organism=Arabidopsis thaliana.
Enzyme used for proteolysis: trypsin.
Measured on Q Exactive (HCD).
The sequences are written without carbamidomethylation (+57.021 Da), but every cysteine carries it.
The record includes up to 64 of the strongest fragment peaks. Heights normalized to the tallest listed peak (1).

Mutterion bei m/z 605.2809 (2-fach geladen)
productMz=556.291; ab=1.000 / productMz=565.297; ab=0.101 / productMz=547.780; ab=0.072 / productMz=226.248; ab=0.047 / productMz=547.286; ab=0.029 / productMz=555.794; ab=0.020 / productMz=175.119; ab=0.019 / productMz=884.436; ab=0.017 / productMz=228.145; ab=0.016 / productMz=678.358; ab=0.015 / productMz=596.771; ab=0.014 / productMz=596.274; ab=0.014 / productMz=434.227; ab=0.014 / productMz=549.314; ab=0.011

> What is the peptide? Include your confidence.
RAHS[+79.9663]EVQFR
Conf.: 99%

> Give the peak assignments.
  175.119 y1
  228.145 b2
  434.227 b4-H3PO4
  549.314 y4
  556.291 precursor-H3PO4++
  596.274 precursor-H2O++
  596.771 precursor-NH3++
  678.358 y5
  884.436 y7-H3PO4

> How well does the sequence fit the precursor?
The mass error is +1.7 ppm, as the calculated m/z is 605.2799.

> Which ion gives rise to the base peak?
The signal at m/z 556.291 corresponds to precursor-H3PO4++, namely the whole peptide after loss of phosphoric acid.

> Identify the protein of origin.
bZIP transcription factor 18 (BZIP18, O22873), residues 36 to 44 (other genes whose proteins hold it: 1).

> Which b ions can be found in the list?
b2.